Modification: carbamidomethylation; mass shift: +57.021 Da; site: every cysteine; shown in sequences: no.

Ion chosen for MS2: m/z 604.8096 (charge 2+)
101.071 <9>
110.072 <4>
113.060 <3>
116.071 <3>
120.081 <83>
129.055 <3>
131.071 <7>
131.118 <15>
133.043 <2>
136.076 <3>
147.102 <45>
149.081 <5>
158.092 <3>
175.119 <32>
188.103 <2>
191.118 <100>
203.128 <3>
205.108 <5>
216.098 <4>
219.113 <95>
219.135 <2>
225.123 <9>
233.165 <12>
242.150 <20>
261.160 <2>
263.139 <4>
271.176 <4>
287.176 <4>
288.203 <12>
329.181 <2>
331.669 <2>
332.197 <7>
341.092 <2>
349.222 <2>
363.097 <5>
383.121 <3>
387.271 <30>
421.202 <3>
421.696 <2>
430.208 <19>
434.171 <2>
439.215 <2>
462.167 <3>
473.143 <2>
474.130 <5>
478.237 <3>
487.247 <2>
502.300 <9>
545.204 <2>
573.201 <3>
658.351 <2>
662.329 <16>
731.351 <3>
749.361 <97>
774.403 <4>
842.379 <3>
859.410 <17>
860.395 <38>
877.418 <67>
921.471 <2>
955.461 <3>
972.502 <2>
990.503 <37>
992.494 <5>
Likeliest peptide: AFIQSCDVLR (0.99)
PTMs: only the fixed ones; Mass error: +2.2 ppm; Explained intensity: 82%; Cleavages seen: 8 of 9; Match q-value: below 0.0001
Assigned peaks:
- a2, 191.118
- y6, 749.361
- b2, 219.113
- immonium F, 120.081
- y7, 877.418
- y7-NH3, 860.395
- y8, 990.503
- y1, 175.119
- y3, 387.271
- int. IQ, 242.150
- y7-H2O++, 430.208
- y7-H2O, 859.410
- y5, 662.329
- int. FI-CO, 233.165
- y2, 288.203
- immonium Q, 101.071
- y4, 502.300
- b3, 332.197
- int. SCD, 363.097
- int. QS, 216.098
- y2-NH3, 271.176
- int. SCDV, 462.167
- y1-NH3, 158.092
- y6-H2O, 731.351
- int. FI, 261.160
- immonium C(cam), 133.043
- y8-NH3++, 487.247
- int. IQS, 329.181
- y5++, 331.669
- y8-H2O, 972.502
- y7++, 439.215
- int. QS-CO, 188.103

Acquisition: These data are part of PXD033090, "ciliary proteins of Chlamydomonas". Source organism: Chlamydomonas reinhardtii. Experimental condition: strain: 21gr (CC-1690, mt+); genotype: wild type; material: cilia. For digestion, trypsin was used. Run on Q Exactive HF, fragmented with HCD.